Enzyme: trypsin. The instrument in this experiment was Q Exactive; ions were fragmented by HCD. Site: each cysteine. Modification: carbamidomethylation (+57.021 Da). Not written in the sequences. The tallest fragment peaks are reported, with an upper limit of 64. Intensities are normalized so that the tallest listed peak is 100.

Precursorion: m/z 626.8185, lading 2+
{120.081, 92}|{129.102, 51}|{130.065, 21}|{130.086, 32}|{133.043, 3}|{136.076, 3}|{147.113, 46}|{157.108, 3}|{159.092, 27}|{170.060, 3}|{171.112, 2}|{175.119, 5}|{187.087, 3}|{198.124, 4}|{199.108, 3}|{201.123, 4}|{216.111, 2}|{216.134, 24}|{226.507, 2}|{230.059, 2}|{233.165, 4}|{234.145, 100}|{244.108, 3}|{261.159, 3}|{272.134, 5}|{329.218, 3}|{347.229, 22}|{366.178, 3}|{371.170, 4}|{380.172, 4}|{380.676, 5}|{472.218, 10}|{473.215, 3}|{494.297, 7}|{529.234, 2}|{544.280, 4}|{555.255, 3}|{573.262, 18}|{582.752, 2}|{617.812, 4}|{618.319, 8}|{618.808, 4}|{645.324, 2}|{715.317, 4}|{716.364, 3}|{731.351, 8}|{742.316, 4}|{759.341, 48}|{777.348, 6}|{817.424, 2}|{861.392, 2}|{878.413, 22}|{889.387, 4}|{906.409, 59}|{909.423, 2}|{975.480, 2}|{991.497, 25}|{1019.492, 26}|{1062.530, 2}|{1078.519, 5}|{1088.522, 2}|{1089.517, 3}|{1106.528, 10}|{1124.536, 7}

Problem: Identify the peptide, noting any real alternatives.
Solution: RDAETWFLSK - secure

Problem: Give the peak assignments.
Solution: 147.113 y1 | 234.145 y2 | 347.229 y3 | 494.297 y4 | 272.134 b2 | 472.218 b4 | 573.262 b5 | 759.341 b6 | 380.172 b6^2+ | 906.409 b7 | 1019.492 b8 | 1106.528 b9 | 129.102 y1-H2O | 130.086 y1-NH3 | 216.134 y2-H2O | 329.218 y3-H2O | 1078.519 y9-H2O | 555.255 b5-H2O | 742.316 b6-NH3 | 371.170 b6-H2O^2+ | 889.387 b7-NH3 | 1088.522 b9-H2O | 731.351 a6 | 878.413 a7 | 991.497 a8 | 617.812 precursor-H2O^2+ | 201.123 int(LS) | 233.165 int(FL-CO) | 261.159 int(FL) | 120.081 imm F | 159.092 imm W

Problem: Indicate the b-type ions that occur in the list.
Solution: b2, b4, b5, b6, b7, b8 and b9.